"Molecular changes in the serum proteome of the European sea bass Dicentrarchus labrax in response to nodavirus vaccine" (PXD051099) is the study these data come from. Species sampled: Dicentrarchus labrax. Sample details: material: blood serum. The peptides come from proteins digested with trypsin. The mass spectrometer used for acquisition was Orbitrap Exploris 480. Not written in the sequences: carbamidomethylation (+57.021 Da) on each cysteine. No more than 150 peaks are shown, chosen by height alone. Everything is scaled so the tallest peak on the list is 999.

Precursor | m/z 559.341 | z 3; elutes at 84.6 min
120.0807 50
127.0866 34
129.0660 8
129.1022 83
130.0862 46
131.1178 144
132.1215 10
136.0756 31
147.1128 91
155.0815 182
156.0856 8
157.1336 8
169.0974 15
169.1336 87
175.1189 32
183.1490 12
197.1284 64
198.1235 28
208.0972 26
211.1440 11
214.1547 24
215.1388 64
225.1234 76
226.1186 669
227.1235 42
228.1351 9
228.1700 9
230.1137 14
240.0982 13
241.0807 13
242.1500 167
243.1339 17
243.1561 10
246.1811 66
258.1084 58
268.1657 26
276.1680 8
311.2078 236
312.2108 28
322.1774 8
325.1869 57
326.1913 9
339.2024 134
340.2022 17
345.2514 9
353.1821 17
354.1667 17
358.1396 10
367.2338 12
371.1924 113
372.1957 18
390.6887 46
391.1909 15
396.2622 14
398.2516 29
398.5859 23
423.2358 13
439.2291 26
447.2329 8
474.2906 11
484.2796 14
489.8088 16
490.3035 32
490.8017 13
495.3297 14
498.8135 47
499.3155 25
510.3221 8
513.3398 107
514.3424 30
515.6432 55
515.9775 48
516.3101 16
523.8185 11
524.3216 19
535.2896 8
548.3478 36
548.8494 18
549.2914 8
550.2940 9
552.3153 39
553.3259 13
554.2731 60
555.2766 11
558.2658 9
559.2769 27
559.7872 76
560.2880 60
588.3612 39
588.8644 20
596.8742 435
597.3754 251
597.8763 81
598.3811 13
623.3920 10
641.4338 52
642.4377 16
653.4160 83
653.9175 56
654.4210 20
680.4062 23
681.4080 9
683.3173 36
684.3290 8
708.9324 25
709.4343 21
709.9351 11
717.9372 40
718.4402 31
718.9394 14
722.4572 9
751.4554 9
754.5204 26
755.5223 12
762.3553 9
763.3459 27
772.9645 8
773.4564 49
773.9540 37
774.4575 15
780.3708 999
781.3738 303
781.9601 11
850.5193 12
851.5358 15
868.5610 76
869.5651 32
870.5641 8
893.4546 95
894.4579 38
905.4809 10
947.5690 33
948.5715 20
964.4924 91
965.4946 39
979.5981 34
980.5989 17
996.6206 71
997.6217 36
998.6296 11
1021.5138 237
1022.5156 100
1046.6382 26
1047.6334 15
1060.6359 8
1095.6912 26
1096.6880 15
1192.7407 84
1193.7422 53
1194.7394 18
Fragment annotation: y1 (147.1128), y2 (246.1811), y3 (345.2514), y5 (513.3398), y6 (641.4338), y7 (754.5204), y8 (868.5610), y9 (996.6206), y9++ (498.8135), y10 (1095.6912), y10++ (548.3478), y11 (1192.7407), y11++ (596.8742), y12++ (653.4160), y13++ (717.9372), y14++ (781.9601), b2 (242.1500), b3 (371.1924), b4 (484.2796), y1-H2O (129.1022), y1-NH3 (130.0862), y2-H2O (228.1700), y8-NH3 (851.5358), y9-NH3 (979.5981), y9-NH3++ (490.3035), y11-NH3++ (588.3612), y13-H2O++ (708.9324), y14-H2O++ (772.9645), y14-NH3++ (773.4564), b2-NH3 (225.1234), b3-H2O (353.1821), b3-NH3 (354.1667), b8-NH3 (905.4809), a2 (214.1547), PAV internal (268.1657), PVQ internal (325.1869), PAVV internal (367.2338), KPAV internal (396.2622), PVQN internal (439.2291), PVQNL internal (552.3153), PVQNLK internal (680.4062), b2 M+1 (243.1561), PVQ internal M+1 (326.1913), b3 M+1 (372.1957), y9-NH3++ M+1 (490.8017), y9++ M+1 (499.3155), y5 M+1 (514.3424), y10++ M+1 (548.8494), y11-NH3++ M+1 (588.8644), y11++ M+1 (597.3754), y11++ M+2 (597.8763), y11++ M+3 (598.3811), y6 M+1 (642.4377), y12++ M+1 (653.9175), y12++ M+2 (654.4210), PVQNLK internal M+1 (681.4080), y13-H2O++ M+1 (709.4343), y13-H2O++ M+2 (709.9351), y13++ M+1 (718.4402), y13++ M+2 (718.9394), y7 M+1 (755.5223), y14-NH3++ M+1 (773.9540), y14-NH3++ M+2 (774.4575), y8 M+1 (869.5651), y8 M+2 (870.5641), y9-NH3 M+1 (980.5989), y9 M+1 (997.6217), y9 M+2 (998.6296), y10 M+1 (1096.6880), y11 M+1 (1193.7422), y11 M+2 (1194.7394)
First choice: IQELPVQNLKPAVVK
ID confidence: confident, 99%
Next best: none close
Modifications: none | Elemental formula: C77H134N20O21 | Calculated mass: 1675.0032 Da | Cleavages seen: 13 of 14 | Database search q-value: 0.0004 | Precursor neutral mass: 1675.001 Da